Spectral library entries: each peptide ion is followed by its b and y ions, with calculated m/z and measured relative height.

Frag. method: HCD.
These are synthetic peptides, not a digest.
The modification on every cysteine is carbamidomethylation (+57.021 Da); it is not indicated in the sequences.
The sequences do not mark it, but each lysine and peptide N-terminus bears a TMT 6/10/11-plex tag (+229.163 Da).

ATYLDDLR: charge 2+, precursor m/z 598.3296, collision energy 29
BEGIN PEAKS
(175.119;0.07) y1
(288.203;1.00) y2
(301.207;0.04) b1
(402.255;0.03) b2
(403.230;0.11) y3
(565.318;0.04) b3
(678.402;0.03) b4
(793.429;0.13) b5
(895.452;0.03) y7
(908.456;0.75) b6
(1021.540;0.03) b7
END PEAKS

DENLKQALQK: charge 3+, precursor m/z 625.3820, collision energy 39
BEGIN PEAKS
(345.197;0.89) b1
(376.276;1.00) y1
(474.240;0.33) b2
(504.334;0.51) y2
(529.816;0.40) b5(2+)
(587.390;0.15) y6(2+)
(588.283;0.40) b3
(593.845;0.49) b6(2+)
(617.418;0.42) y3
(629.364;0.42) b7(2+)
(643.932;0.07) y7(2+)
(685.906;0.20) b8(2+)
(688.456;0.38) y4
(700.953;0.07) y8(2+)
(749.935;0.15) b9(2+)
(765.474;0.13) y9(2+)
(816.514;0.24) y5
(1058.625;0.04) b5
(1186.683;0.05) b6
(1257.720;0.04) b7
END PEAKS

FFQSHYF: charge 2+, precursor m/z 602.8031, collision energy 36
BEGIN PEAKS
(166.086;0.04) y1
(329.150;0.08) y2
(377.239;0.23) b1
(438.732;0.07) b5(2+)
(466.208;0.03) y3
(524.307;0.32) b2
(652.366;0.78) b3
(739.398;1.00) b4
(876.457;0.08) b5
END PEAKS

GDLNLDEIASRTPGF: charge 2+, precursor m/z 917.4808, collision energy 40
BEGIN PEAKS
(166.086;0.02) y1
(223.108;0.05) y2
(287.192;0.14) b1
(320.160;0.40) y3
(402.219;1.00) b2
(421.208;0.10) y4
(515.303;0.17) b3
(577.309;0.04) y5
(629.346;0.44) b4
(664.341;0.04) y6
(707.380;0.06) b11(2+)
(735.378;0.07) y7
(742.430;0.12) b5
(848.462;0.08) y8
(857.457;0.42) b6
(977.505;0.20) y9
(986.499;0.33) b7
(1092.532;0.04) y10
(1099.583;0.07) b8
(1170.620;0.05) b9
(1205.616;0.02) y11
(1257.652;0.03) b10
(1319.659;0.02) y12
(1432.743;0.06) y13
END PEAKS

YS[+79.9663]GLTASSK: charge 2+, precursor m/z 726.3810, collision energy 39
BEGIN PEAKS
(376.276;0.73) y1
(393.234;1.00) b1
(463.308;0.53) y2
(550.340;0.74) y3
(560.232;0.04) b2
(617.253;0.02) b3
(621.377;0.56) y4
(722.425;0.53) y5
(730.337;0.06) b4
(835.509;0.12) y6
(892.530;0.35) y7
(1059.528;0.02) y8
END PEAKS

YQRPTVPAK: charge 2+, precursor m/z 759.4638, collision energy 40
BEGIN PEAKS
(376.276;0.41) y1
(393.234;0.30) b1
(438.250;0.02) b5(2+)
(447.313;0.05) y2
(487.785;0.02) b6(2+)
(499.321;0.04) y7(2+)
(521.292;0.24) b2
(544.366;1.00) y3
(563.351;0.03) y8(2+)
(571.830;0.02) b8(2+)
(643.434;0.12) y4
(677.393;0.31) b3
(744.482;0.03) y5
(774.446;0.01) b4
(841.534;0.42) y6
(875.494;0.04) b5
(974.562;0.09) b6
(997.636;0.02) y7
(1142.652;0.07) b8
END PEAKS

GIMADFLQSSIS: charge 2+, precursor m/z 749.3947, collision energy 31
BEGIN PEAKS
(219.134;0.04) y2
(531.316;0.05) b3
(602.353;0.06) b4
(717.380;0.52) b5
(864.449;1.00) b6
(977.533;0.68) b7
(1105.591;0.15) b8
(1192.623;0.04) b9
(1279.655;0.03) b10
END PEAKS